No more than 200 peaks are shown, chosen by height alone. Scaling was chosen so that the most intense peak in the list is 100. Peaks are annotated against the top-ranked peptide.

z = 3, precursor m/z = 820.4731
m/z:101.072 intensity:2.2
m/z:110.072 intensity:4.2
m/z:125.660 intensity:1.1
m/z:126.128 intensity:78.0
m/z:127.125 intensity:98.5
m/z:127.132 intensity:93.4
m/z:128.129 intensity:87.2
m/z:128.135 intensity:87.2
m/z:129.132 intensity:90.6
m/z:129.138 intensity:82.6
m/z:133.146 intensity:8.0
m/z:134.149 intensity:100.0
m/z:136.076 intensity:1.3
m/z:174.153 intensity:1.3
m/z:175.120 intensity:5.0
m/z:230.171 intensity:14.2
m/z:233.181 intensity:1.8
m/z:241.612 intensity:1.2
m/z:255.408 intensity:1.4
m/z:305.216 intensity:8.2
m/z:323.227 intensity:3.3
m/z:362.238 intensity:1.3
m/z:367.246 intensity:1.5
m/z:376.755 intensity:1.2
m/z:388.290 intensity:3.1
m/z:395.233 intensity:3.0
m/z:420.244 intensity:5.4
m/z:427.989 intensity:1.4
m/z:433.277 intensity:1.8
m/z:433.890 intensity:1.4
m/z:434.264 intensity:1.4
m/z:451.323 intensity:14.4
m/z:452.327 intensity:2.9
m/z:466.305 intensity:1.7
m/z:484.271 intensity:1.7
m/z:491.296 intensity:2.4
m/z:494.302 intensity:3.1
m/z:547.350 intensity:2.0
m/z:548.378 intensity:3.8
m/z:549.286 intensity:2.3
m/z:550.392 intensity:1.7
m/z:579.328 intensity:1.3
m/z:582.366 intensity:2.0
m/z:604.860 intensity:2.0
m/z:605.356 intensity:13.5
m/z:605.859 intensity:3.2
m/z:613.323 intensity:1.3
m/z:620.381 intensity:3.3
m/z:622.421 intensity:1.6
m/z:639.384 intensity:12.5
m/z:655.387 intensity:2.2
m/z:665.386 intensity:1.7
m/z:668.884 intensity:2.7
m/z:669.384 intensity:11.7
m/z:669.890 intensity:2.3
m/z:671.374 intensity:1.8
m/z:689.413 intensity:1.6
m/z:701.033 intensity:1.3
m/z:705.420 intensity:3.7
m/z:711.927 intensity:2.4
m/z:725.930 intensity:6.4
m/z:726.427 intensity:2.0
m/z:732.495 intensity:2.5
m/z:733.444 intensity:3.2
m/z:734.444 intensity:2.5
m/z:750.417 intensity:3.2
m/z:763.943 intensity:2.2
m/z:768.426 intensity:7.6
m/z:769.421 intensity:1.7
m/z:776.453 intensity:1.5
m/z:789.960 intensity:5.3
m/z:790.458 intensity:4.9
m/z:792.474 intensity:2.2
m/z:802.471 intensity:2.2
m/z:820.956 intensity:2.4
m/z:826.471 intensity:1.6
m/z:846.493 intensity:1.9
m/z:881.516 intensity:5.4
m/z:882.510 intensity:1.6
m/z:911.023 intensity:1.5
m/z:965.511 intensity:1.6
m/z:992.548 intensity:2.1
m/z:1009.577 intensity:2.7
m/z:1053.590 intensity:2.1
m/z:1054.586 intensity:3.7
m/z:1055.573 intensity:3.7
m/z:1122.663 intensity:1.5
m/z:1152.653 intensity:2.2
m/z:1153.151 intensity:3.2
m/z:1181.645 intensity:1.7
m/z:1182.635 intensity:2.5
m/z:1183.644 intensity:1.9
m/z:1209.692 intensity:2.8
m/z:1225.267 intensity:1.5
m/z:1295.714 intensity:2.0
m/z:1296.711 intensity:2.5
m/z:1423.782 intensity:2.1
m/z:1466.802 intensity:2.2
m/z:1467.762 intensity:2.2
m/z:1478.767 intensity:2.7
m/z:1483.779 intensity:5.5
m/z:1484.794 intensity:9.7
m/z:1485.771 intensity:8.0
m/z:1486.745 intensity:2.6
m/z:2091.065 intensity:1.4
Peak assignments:
  451.323 y1 +K[TMTpro]
  582.366 y2 +M
  639.384 y3 +G
  768.426 y4 +E
  881.516 y5 +L
  1009.577 y6 +Q
  1122.663 y7 +L
  420.244 b1 +[TMTpro]-D
  549.286 b2 +E
  491.296 b3++ +K[TMTpro]
  1209.692 b5 +LD
  605.356 b5++
  669.384 b6++ +Q
  725.930 b7++ +L
  789.960 b8++ +Q
  846.493 b9++ +L
  911.023 b10++ +E
  750.417 y4-H2O
  992.548 y6-NH3
  101.072 imm(Q)
  305.216 tag ion
  126.128 tag reporter
  127.125 tag reporter
  127.132 tag reporter
  128.129 tag reporter
  128.135 tag reporter
  129.132 tag reporter
  129.138 tag reporter
  133.146 tag reporter
  134.149 tag reporter
  452.327 y1 M+1
  605.859 b5++ M+1
  669.890 b6++ M+1
  726.427 b7++ M+1
  790.458 b8++ M+1
Candidate: [TMTpro]-DEK[TMTpro]LDQLQLEGMK[TMTpro]
Estimated probability: 99%
Alternatives: none
Modified residues: a TMTpro tag on the N-terminus, a TMTpro tag on K3 and a TMTpro tag on K13
Theoretical neutral mass: 2458.3923 Da
Explained intensity: 83%
Bonds covered: 11 of 12
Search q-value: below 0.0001
Source protein: Calcium-independent phospholipase A2-gamma (Pnpla8, Q8K1N1)
Residues whose order the peaks leave open: L4-D5

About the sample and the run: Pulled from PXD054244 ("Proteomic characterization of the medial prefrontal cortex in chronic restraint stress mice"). Derived from Mus musculus. Sample conditions: material: medial prefrontal cortex. Protease for the digest: trypsin. Mass spectrometer: Orbitrap Fusion Lumos.